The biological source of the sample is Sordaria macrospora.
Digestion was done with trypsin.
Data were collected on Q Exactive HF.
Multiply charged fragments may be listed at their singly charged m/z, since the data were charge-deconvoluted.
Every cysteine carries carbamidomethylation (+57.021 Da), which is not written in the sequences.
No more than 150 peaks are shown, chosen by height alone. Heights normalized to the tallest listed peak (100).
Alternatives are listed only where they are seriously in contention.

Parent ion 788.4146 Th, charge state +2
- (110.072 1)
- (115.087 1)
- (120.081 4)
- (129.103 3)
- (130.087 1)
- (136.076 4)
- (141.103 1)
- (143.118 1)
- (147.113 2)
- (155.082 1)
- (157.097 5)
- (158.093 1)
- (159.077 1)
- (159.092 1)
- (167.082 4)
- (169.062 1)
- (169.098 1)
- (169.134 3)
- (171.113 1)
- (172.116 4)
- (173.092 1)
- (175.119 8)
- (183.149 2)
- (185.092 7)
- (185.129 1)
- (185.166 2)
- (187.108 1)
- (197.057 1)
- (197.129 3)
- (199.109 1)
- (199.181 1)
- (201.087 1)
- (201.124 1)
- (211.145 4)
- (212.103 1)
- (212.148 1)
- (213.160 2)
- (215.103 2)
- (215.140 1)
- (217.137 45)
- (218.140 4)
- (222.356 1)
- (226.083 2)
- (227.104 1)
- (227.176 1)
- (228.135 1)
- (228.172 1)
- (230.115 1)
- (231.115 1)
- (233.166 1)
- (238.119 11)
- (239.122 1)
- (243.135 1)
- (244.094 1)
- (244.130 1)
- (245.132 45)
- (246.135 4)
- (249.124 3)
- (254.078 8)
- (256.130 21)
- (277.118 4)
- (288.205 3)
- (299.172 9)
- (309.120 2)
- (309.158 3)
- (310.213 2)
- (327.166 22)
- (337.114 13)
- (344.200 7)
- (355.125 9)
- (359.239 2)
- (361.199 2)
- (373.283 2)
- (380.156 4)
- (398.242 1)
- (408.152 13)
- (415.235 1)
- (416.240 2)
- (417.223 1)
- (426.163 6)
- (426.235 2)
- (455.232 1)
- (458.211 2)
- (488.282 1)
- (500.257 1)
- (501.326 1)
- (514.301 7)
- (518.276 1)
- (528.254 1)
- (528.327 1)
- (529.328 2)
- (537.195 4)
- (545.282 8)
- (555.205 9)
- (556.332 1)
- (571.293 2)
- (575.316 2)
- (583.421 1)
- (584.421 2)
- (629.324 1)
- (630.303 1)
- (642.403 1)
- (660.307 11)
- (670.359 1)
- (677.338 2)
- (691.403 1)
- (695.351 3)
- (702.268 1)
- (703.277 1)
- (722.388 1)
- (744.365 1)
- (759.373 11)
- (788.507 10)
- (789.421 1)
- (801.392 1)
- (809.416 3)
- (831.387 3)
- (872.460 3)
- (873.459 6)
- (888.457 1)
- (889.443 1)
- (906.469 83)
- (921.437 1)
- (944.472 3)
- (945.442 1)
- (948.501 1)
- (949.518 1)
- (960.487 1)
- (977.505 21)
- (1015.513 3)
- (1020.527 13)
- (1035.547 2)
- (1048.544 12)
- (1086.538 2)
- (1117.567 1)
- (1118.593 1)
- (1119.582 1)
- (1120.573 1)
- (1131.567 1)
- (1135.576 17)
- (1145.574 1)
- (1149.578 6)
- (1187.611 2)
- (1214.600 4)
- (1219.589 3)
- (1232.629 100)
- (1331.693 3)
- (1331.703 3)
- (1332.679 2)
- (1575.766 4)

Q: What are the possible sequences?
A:
* MIVPSAAPSFSEALR, probability 0.99

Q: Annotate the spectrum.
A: 120.081 -> immonium F, 141.103 -> internal-AP-28, 157.097 -> internal-PS-28, 158.093 -> y1-17, 159.077 -> internal-SA, 167.082 -> internal-PS-18, 169.098 -> internal-AP, 169.134 -> internal-VP-28, 173.092 -> internal-EA-28, 175.119 -> y1, 185.092 -> internal-PS, 185.129 -> internal-AL, 185.166 -> internal-IV-28, 197.129 -> internal-VP, 201.087 -> internal-EA, 212.103 -> internal-SAA-18, 213.160 -> internal-IV, 217.137 -> a2, 218.140 -> a2 13C, 230.115 -> internal-SAA, 238.119 -> internal-PSA-18, 239.122 -> internal-PSA-18 13C, 245.132 -> b2, 246.135 -> b2 13C, 256.130 -> internal-PSA, 288.205 -> y2, 310.213 -> internal-IVP, 327.166 -> internal-PSAA, 344.200 -> b3, 359.239 -> y3, 488.282 -> y4, 575.316 -> y5, 670.359 -> b7, 722.388 -> y6, 809.416 -> y7, 888.457 -> y8-18, 889.443 -> y8-17, 906.469 -> y8, 960.487 -> y9-17, 977.505 -> y9, 1048.544 -> y10, 1117.567 -> y11-18, 1135.576 -> y11, 1232.629 -> y12, 1331.693 -> y13

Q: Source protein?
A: Enolase (SMACR_00379, A0A8S8ZQ61), residues 170 to 184.

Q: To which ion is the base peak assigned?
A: The ion observed at m/z 1232.629 is y12. It represents the last 12 residues (PSAAPSFSEALR), charge 1+.

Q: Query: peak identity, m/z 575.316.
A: The peak at m/z 575.316 is y5: the last 5 residues (SEALR), charge 1+.